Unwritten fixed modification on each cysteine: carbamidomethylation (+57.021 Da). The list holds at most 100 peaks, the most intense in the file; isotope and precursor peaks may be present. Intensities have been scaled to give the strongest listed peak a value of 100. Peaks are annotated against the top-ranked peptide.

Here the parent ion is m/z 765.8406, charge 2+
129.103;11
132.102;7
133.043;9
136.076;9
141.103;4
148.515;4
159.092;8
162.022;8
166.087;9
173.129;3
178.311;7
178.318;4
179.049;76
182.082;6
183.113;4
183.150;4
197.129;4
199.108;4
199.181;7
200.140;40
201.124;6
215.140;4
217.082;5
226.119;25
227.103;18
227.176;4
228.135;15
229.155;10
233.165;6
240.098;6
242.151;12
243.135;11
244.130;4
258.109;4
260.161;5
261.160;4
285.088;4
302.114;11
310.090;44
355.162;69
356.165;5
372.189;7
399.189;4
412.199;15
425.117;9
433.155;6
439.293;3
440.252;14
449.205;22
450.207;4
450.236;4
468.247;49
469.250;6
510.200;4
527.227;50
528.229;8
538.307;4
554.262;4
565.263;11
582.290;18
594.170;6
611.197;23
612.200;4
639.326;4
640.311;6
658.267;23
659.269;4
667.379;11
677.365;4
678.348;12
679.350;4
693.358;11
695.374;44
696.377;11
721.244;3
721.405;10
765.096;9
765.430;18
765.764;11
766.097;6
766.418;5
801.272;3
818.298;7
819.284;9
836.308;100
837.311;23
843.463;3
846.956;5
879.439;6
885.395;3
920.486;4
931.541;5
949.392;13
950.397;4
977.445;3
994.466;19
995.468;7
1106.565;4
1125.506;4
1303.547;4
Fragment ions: 179.05 [y1 +C] | 310.09 [y2 +M] | 425.12 [y3 +D] | 611.20 [y4 +W] | 836.31 [y6 +PQ] | 949.39 [y7 +L] | 1303.55 [y10 +PEQ] | 228.14 [b2 +NI] | 582.29 [b5 +PEQ] | 695.37 [b6 +L] | 920.49 [b8 +PQ] | 1106.57 [b9 +W] | 721.24 [y5-H2O] | 818.30 [y6-H2O] | 819.28 [y6-NH3] | 565.26 [b5-NH3] | 677.37 [b6-H2O] | 678.35 [b6-NH3] | 200.14 [a2] | 667.38 [a6] | 199.11 [int. PE-CO] | 226.12 [int. PQ] | 227.10 [int. PE] | 240.10 [int. EQ-H2O] | 242.15 [int. QL] | 258.11 [int. EQ] | 302.11 [int. WD] | 355.16 [int. PEQ] | 412.20 [int. PQW] | 433.16 [int. WDM] | 468.25 [int. IPEQ] | 527.23 [int. PQWD] | 658.27 [int. PQWDM] | 693.36 [int. PEQLPQ] | 133.04 [imm(C(cam))] | 159.09 [imm(W)] | 356.17 [int. PEQ 13C] | 469.25 [int. IPEQ 13C] | 528.23 [int. PQWD 13C] | 612.20 [y4 13C] | 659.27 [int. PQWDM 13C] | 679.35 [b6-NH3 13C] | 696.38 [b6 13C] | 837.31 [y6 13C] | 950.40 [y7 13C]
Ranking:
1) NIPEQLPQWDMC (near certain, 99%)
Modified residues: only the fixed ones | Elemental formula: C66H99N17O21S2 | Calculated monoisotopic mass: 1529.6643 Da | Precursor error: +1.5 ppm | Share of listed intensity explained: 70% | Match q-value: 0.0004 | From protein: Lysosomal protective protein (CTSA, P10619) | Residues: 351-362 | Protein's organism: Homo sapiens | Precursor neutral mass: 1529.667 Da | Peptide ends: one end was not made by the enzyme | Residues whose order the peaks leave open: N1-I2, P3-Q5, P7-Q8

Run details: The sample derives from Homo sapiens. The sample: method: Orbitrap Fusion Lumos, chymotrypsin digest, EThcD. The digestion used chymotrypsin. The method of fragmentation was HCD.